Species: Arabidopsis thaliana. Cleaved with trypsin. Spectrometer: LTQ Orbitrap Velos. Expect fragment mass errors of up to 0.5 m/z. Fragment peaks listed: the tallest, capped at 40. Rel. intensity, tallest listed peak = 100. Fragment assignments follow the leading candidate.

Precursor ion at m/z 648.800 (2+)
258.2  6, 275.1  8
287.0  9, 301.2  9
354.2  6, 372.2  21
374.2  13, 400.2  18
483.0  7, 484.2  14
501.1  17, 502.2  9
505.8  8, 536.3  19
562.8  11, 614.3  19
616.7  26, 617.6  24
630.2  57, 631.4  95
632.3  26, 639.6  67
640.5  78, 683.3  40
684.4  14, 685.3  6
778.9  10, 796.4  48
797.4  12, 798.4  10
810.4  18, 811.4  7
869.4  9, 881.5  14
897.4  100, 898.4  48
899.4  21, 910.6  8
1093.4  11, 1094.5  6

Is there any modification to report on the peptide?
Yes, as follows: oxidation on M7 and oxidation on M8.

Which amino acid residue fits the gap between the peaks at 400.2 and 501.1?
The gap is 100.9, which matches threonine (T), residue mass 101.0.

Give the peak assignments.
275.1 (y3 +AGK), 536.3 (y5 +M[+15.9949]N), 683.3 (y6 +M[+15.9949]), 796.4 (y7 +L), 897.4 (y8 +T), 505.8 (y9(2+) +I), 562.8 (y10(2+) +N), 287.0 (b3 +GDN), 400.2 (b4 +I), 501.1 (b5 +T), 614.3 (b6 +L), 1093.4 (b10), 258.2 (y3-NH3), 484.2 (b5-NH3), 372.2 (a4 or y4-NH3), 639.6 (p-H2O(2+)), 684.4 (y6 isotope), 797.4 (y7 isotope), 898.4 (y8 isotope), 1094.5 (b10 isotope)

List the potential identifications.
GDNITLM[+15.9949]M[+15.9949]NAGK - almost certain

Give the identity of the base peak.
The peak at m/z 897.4 is y8: the last 8 residues (TLMMNAGK), charge 1+.